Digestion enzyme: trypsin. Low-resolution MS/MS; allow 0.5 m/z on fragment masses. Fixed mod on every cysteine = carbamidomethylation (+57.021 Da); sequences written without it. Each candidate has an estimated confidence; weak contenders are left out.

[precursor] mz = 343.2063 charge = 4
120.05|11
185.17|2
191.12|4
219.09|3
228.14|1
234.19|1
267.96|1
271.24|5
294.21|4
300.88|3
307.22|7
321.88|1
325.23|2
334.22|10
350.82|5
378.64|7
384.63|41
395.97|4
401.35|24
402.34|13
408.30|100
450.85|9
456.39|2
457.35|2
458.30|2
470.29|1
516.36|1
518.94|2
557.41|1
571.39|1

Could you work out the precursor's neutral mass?
1368.796 Da [(m/z − 1.00728) × 4].

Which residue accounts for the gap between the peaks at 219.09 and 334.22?
The peaks are 115.13 apart, matching aspartate (D) with residue mass 115.03.

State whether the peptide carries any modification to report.
Yes - a heavy SILAC label on K4, a heavy SILAC label on R10 and a heavy SILAC label on R11.

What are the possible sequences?
FADK(+8.01)VTIVHR(+10.01)R(+10.01) - 0.99

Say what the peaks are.
120.05 is Imm-F; 191.12 is a2; 219.09 is b2; 294.21 is y4 2+; 334.22 is b3; 350.82 is y5 2+; 384.63 is y9 3+; 401.35 is y6 2+; 408.30 is y10 3+; 450.85 is y7 2+